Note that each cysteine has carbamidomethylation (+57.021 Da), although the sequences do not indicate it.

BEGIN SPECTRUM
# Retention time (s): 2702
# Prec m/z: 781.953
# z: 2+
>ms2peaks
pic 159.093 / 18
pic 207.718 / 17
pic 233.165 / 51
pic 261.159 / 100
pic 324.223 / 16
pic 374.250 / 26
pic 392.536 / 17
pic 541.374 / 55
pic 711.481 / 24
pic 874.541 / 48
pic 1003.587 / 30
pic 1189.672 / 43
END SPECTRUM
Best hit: IFIWEYGLPVVVK
Est. probability: 0.99
Formula: C80H119N15O17; Matched intensity: 89%; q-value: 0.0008; Precursor neutral mass: 1561.891 Da
Annotation: immonium W = 159.093, a2 = 233.165, b2 = 261.159, b3 = 374.250, y5 = 541.374, y7 = 711.481, y8 = 874.541, y9 = 1003.587, y10 = 1189.672

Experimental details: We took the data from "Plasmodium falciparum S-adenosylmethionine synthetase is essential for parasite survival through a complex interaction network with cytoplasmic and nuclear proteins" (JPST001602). The sample: organism: Plasmodium falciparum; strain: NF54; extract: streptavidin pull-down of biotinylated proteins; method: nanoLC-MS/MS Orbitrap Exploris 480 DDA positive mode. The digestion used trypsin. The fragments were produced by HCD.